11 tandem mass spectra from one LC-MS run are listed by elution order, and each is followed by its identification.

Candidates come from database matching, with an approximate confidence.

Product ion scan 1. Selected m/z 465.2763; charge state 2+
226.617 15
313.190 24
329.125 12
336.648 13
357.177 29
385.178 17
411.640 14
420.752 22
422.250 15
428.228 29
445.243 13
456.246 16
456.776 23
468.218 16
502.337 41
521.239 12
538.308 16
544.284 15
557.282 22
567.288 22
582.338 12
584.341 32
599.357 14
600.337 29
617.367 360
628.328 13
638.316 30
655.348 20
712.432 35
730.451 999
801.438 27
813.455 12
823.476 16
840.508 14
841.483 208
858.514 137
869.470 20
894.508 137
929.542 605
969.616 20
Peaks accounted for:
- 502.337: y4
- 617.367: y5 +D
- 730.451: y6 +L
- 858.514: y7 +Q
- 313.190: b3 +AQL
- 655.348: b6 +DQV
- 599.357: y5-18
- 600.337: y5-17
- 840.508: y7-18
- 841.483: y7-17
- 420.752: y7-18^2
- 638.316: b6-17
- 357.177: internal QLD
- 456.246: internal LDQV
ID: AQLDQVKK (high, 99%)

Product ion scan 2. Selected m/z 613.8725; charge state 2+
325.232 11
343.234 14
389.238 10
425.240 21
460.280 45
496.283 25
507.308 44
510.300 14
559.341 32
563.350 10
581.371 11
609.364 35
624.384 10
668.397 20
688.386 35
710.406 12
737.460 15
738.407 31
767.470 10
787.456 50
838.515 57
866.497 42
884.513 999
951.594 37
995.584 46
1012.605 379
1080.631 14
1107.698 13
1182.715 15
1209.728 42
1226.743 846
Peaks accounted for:
- 389.238: y3 +LEK
- 460.280: y4 +A
- 559.341: y5 +V
- 688.386: y6 +E
- 787.456: y7 +V
- 884.513: y8 +P
- 1012.605: y9 +K
- 563.350: y10^2 +L
- 343.234: b3 +TLK
- 668.397: b6 +PVE
- 767.470: b7 +V
- 838.515: b8 +A
- 951.594: b9 +L
- 1080.631: b10 +E
- 866.497: y8-18
- 995.584: y9-17
- 1107.698: y10-18
- 1226.743: precursor
- 425.240: internal PVEV
- 609.364: internal PVEVAL
ID: TLKPVEVALEK (high, 99%)

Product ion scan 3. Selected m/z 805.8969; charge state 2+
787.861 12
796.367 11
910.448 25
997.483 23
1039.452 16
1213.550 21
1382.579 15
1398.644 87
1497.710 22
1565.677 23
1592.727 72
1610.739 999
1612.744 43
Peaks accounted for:
- 910.448: y8
- 997.483: y9 +S
- 1213.550: y11 +SE
- 1398.644: y14 +GGA
- 1497.710: y15 +V
ID: LVGGASESGANC[Carbamidomethyl]FTLK (fairly high, 90%)

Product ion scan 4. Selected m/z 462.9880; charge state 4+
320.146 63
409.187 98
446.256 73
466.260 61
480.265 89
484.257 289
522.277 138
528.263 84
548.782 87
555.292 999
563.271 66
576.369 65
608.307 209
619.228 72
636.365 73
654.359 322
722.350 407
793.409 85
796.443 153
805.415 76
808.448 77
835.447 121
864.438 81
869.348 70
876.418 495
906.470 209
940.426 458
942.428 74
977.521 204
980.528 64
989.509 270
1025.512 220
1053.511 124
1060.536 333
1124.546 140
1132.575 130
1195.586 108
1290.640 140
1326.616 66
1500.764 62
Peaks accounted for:
- 484.257: y4
- 555.292: y5 +A
- 654.359: y6 +V
- 796.443: y8 +AA
- 1290.640: y12
- 940.426: b8
- 1053.511: b9 +I
- 1124.546: b10 +A
- 1195.586: b11 +A
- 446.256: y9-18^2
- 1500.764: y14-17
- 989.509: b9-64
- 1025.512: a9
- 409.187: internal AEAH
ID: AM[Oxidation]LNIHEDIAAVAEAHK (fairly high, 90%)

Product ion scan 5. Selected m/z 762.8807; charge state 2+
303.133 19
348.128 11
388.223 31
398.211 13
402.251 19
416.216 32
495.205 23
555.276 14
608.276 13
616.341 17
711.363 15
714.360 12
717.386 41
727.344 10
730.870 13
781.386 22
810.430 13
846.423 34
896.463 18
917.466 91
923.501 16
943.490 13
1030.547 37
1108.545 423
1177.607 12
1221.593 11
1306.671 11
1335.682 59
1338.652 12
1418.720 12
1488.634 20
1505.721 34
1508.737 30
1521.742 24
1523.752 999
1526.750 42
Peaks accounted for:
- 616.341: y6
- 717.386: y7 +T
- 846.423: y8 +E
- 917.466: y9 +A
- 1030.547: y10 +L
- 1177.607: y11 +F
- 1306.671: y12 +E
- 727.344: y13^2 +M[Oxidation]
- 348.128: b3 +AM[Oxidation]E
- 608.276: b5 +FL
- 730.870: precursor-64^2
ID: AM[Oxidation]EFLAETPSDAVK (fairly high, 90%)

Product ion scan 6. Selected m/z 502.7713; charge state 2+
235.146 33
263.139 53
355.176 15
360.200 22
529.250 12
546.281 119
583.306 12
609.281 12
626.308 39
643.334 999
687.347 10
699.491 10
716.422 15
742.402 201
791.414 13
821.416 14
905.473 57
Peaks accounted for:
- 360.200: y3 +ANR
- 546.281: y4 +W
- 643.334: y5 +P
- 742.402: y6 +V
- 905.473: y7 +Y
- 263.139: b2 +VY
- 529.250: y4-17
- 626.308: y5-17
- 235.146: a2
- 355.176: internal PWA
ID: VYVPWANR (high, 99%)

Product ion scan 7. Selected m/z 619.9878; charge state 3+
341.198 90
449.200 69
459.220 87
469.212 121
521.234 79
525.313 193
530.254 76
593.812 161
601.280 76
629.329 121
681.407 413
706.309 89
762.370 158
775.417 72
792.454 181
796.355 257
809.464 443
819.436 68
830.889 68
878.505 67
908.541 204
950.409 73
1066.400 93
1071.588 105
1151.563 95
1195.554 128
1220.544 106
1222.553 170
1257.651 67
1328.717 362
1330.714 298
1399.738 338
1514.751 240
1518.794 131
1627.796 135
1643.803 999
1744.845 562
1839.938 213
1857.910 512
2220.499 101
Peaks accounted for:
- 525.313: y5
- 681.407: y7 +GV
- 809.464: y8 +Q
- 908.541: y9 +V
- 1071.588: y10 +Y
- 593.812: y11^2 +D
- 1257.651: y12 +A
- 629.329: y12^2
- 1328.717: y13 +A
- 1399.738: y14 +A
- 1514.751: y15 +D
- 1643.803: y16 +E
- 1744.845: y17 +T
- 530.254: b5
- 601.280: b6 +A
- 950.409: b9 +ADY
- 762.370: b15-18^2
- 449.200: internal ADYV
ID: LTEDAAADYVQGVHALGK (high, 99%)

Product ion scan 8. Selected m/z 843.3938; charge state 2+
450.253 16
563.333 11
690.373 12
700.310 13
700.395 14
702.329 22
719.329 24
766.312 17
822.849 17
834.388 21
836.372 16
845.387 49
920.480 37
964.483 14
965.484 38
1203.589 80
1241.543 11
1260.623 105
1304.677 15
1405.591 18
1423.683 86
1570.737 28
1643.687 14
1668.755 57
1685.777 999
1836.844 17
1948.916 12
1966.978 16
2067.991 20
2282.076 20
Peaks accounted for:
- 450.253: y4
- 563.333: y5 +L
- 700.395: y6 +H
- 920.480: y8 +GY
- 1203.589: y11 +PGE
- 1260.623: y12 +G
- 1423.683: y13 +Y
- 1570.737: y14 +F
- 766.312: b7
- 834.388: precursor-18^2
- 1685.777: precursor
ID: DFYGPGEGYHLFAGR (high, 99%)

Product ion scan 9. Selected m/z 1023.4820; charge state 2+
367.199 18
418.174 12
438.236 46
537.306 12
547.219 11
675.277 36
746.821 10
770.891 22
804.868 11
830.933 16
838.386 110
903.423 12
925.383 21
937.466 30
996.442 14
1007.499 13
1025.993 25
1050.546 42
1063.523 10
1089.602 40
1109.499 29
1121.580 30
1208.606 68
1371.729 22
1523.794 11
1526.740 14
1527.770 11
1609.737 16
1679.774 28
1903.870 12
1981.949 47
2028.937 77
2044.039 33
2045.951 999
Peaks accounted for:
- 367.199: y3 +YGK
- 438.236: y4 +A
- 537.306: y5 +V
- 838.386: y8 +DDA
- 937.466: y9 +V
- 1050.546: y10 +L
- 1121.580: y11 +A
- 1208.606: y12 +S
- 1903.870: y17
- 418.174: b4
- 547.219: b5 +E
- 675.277: b6 +Q
- 925.383: b8 +YS
- 1109.499: b10 +AL
- 1679.774: b16
- 2045.951: precursor
ID: AAQM[Oxidation]EQYSALVDDAVAYGK (high, 99%)

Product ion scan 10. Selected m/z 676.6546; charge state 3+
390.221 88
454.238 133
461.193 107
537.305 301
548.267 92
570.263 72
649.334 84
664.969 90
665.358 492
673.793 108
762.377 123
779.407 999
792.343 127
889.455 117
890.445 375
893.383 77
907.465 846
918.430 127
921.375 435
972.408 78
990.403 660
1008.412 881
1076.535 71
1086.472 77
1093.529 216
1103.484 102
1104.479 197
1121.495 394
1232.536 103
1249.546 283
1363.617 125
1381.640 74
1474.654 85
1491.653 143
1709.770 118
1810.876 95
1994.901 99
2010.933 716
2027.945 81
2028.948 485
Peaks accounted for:
- 537.305: y5
- 665.358: y6 +Q
- 779.407: y7 +N
- 907.465: y8 +Q
- 454.238: y8^2
- 792.343: b7
- 921.375: b8 +E
- 461.193: b8^2
- 1008.412: b9 +S
- 1121.495: b10 +L
- 1249.546: b11 +Q
- 1491.653: b13 +NQ
- 1709.770: b15 +FA
- 762.377: y7-17
- 889.455: y8-18
- 890.445: y8-17
- 990.403: b9-18
- 1103.484: b10-18
- 1232.536: b11-17
- 673.793: b12-17^2
- 893.383: a8
- 2027.945: precursor
ID: DSTFHGFESLQNQFAATK (fairly high, 90%)

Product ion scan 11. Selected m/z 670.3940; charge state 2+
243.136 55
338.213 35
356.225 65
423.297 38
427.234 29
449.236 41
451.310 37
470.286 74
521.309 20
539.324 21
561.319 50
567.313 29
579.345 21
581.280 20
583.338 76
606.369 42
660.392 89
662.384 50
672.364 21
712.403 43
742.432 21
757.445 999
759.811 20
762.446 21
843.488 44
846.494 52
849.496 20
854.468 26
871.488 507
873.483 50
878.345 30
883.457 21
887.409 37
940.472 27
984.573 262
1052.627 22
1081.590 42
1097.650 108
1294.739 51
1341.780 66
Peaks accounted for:
- 561.319: y4
- 660.392: y5 +V
- 757.445: y6 +P
- 871.488: y7 +N
- 984.573: y8 +L
- 1097.650: y9 +L
- 243.136: b2 +EL
- 356.225: b3 +L
- 854.468: y7-17
- 338.213: b3-18
- 662.384: b6-18
- 762.446: b7-17
- 423.297: internal PVLI
ID: ELLLNPVLIC[Carbamidomethyl]R (high, 99%)

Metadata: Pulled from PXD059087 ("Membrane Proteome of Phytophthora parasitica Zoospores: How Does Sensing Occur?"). The sample was sourced from Phytophthora nicotianae. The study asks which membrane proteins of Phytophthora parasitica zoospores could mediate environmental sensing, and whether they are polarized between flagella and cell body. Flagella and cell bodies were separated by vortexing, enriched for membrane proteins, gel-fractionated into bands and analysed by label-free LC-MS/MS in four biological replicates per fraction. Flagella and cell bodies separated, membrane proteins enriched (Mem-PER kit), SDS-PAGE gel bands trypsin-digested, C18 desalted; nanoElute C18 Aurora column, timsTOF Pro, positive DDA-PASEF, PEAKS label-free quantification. Sample conditions: material: zoospore flagella membrane fraction; time: zoospore stage; medium: V8 liquid medium, then 2% water agar for 7 days, zoospores released in water; extract: membrane-enriched (Mem-PER), SDS-PAGE gel band in-gel tryptic digest. Digestion enzyme: trypsin. Spectra were acquired on timsTOF Pro.